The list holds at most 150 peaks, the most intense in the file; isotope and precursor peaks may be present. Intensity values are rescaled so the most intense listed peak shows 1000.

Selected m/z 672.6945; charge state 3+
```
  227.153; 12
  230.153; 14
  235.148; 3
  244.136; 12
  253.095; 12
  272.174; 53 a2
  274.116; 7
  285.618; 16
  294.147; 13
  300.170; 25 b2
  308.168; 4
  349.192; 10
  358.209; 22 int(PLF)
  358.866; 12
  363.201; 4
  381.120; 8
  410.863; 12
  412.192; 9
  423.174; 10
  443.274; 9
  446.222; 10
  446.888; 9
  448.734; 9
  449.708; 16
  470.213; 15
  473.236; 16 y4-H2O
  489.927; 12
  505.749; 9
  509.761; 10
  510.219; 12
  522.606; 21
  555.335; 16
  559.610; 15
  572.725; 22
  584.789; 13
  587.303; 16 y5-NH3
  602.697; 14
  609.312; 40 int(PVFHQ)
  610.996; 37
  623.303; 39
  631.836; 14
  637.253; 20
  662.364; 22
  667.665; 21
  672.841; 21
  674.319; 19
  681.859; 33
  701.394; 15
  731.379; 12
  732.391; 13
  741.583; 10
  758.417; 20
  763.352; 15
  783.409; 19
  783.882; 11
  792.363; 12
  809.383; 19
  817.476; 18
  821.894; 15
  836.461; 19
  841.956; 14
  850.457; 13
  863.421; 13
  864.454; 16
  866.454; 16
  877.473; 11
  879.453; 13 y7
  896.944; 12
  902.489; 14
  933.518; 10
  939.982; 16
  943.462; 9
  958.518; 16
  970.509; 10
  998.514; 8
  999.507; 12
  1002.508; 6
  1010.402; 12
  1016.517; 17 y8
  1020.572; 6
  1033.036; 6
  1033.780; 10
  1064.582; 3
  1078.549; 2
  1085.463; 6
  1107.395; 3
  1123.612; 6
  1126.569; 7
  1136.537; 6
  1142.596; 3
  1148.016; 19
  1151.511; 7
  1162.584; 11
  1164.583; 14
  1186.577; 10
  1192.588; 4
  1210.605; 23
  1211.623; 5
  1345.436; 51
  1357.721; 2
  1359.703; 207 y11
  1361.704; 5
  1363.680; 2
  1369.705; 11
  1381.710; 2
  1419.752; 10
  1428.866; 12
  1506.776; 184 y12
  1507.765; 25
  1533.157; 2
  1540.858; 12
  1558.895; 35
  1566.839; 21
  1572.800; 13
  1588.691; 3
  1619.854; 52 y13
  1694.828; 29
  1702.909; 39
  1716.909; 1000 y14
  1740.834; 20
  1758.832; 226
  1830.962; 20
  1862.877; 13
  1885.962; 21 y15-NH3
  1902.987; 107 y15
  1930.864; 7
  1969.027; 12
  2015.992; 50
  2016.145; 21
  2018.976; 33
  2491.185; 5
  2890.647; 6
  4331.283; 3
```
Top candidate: IWPLFPVFHQFLEQSK
Confidence: 0.99
Chemical formula: C101H142N22O22 | Backbone bonds with an ion: 7 of 15 | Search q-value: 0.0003 | Protein's organism: Mus musculus | Measured neutral mass: 2015.062 Da | Residues whose order the peaks leave open: P6-F8, Q10-K16

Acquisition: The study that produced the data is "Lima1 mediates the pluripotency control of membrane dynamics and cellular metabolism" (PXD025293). The sample was obtained from Mus musculus. Conditions of this sample: treatment: proximity-dependent biotinylation of Lima1 interactors; extract: anti-biotin antibody enrichment of biotinylated peptides. Peptides were generated by digestion with trypsin. Data were collected on timsTOF Pro. Fragment peaks have been charge-reduced to 1+ wherever their charge could be determined.